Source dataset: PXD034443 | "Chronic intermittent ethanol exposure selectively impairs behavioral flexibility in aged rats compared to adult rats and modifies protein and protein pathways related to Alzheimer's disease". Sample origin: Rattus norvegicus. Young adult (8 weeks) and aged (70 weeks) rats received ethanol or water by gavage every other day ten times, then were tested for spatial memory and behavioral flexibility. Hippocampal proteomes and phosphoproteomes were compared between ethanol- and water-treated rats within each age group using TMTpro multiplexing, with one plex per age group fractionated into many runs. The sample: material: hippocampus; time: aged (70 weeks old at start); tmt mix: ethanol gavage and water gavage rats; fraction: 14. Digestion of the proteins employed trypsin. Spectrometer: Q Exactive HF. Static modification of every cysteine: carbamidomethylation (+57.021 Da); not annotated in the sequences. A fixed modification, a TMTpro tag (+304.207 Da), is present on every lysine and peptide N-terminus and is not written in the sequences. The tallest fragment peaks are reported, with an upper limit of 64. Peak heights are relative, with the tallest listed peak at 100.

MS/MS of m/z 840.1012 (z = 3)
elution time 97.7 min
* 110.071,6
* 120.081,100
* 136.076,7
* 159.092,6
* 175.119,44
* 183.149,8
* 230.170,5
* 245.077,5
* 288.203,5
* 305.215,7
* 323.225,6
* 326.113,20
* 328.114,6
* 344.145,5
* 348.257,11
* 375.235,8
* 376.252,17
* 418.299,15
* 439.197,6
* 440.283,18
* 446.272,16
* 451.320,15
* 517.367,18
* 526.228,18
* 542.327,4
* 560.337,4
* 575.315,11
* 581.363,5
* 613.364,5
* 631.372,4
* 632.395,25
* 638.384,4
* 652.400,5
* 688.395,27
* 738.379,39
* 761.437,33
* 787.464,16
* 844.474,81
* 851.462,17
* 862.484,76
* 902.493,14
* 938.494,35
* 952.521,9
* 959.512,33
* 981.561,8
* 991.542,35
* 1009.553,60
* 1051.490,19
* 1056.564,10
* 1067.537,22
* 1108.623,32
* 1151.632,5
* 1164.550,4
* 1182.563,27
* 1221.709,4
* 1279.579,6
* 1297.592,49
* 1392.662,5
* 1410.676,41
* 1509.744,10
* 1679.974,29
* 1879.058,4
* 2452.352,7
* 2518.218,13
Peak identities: 175.12 is y1, 288.20 is y2, 375.24 is y3, 446.27 is y4, 575.32 is y5, 738.38 is y6, 851.46 is y7, 938.49 is y8, 1067.54 is y9, 1182.56 is y10, 1297.59 is y11, 1410.68 is y12, 1509.74 is y13, 418.30 is b1, 517.37 is b2, 632.40 is b3, 761.44 is b4, 862.48 is b5, 1009.55 is b6, 1108.62 is b7, 1221.71 is b8, 1164.55 is y10-H2O, 1279.58 is y11-H2O, 1392.66 is y12-H2O, 844.47 is b5-H2O, 991.54 is b6-H2O, 981.56 is a6, 245.08 is int DE, 344.15 is int VDE, 120.08 is F immonium, 136.08 is Y immonium, 305.22 is intact tag
Shortlist:
* LVDETFVLDDESLYEASLR	almost certain, 99%
Molecular formula: C106[13C]7H177N23[15N]2O39; Backbone bonds with an ion: 18 of 18; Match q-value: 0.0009; Protein match: Ras-specific guanine nucleotide-releasing factor 1 (Rasgrf1, P28818); Protein positions: 1219-1237; Species: Rattus norvegicus; Precursor neutral mass: 2517.282 Da; Peptide ends: one end was not made by the enzyme; Order not shown by the fragments: none